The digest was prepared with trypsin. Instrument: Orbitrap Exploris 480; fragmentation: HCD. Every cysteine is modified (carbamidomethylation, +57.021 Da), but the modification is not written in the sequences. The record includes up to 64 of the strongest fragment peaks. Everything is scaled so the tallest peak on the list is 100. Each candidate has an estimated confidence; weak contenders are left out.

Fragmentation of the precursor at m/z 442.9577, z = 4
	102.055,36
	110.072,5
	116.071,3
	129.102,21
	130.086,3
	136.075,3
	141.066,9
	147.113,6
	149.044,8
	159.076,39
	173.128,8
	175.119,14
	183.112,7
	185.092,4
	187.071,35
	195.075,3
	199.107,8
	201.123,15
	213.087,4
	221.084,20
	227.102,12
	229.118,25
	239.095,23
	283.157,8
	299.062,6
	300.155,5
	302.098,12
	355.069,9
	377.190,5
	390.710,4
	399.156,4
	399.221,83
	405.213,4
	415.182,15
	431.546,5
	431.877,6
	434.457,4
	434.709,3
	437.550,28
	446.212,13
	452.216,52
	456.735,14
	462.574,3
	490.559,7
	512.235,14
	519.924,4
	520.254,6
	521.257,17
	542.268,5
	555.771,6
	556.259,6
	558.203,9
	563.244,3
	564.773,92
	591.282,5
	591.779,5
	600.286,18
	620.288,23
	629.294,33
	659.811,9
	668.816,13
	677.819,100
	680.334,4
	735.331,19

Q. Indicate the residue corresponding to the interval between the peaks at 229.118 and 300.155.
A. The match is alanine (A): gap 71.037, residue mass 71.037.

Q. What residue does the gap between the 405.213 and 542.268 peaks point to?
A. The spacing comes out at 137.055. That corresponds to histidine (H), residue mass 137.059.

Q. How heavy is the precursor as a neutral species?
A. Evaluating 4 × (m/z − 1.00728) gives 1767.802 Da.

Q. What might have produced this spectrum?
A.
  IDADPESEDVRHTER: 99%

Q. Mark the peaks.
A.
ion	m/z
y1 +R	175.119
y3 +TE	405.213
y4 +H	542.268
y6(2+) +VR	399.221
y7(2+) +D	456.735
y8(2+) +E	521.257
y9(2+) +S	564.773
y10(2+) +E	629.294
y11(2+) +P	677.819
y11(3+)	452.216
y12(2+) +D	735.331
y12(3+)	490.559
b2 +ID	229.118
b3 +A	300.155
b4 +D	415.182
b5 +P	512.235
y6-NH3(2+)	390.710
y9-H2O(2+)	555.771
y9-NH3(2+)	556.259
y10-H2O(2+)	620.288
y11-H2O(2+)	668.816
a2	201.123
internal DA-CO	159.076
internal DP-CO	185.092
internal DA	187.071
internal PE-CO	199.107
internal DP	213.087
internal PE	227.102
internal DAD	302.098
internal PESED	558.203
imm. E	102.055
imm. H	110.072

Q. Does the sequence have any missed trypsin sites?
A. missed=1; after R11.

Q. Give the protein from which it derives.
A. Vitamin B12-dependent ribonucleotide reductase (DW712_06020, A0A414LG69, Bacteroides intestinalis), residues 364 to 378 (other genes whose proteins hold it: 2).

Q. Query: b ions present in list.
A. b2, b3, b4 and b5.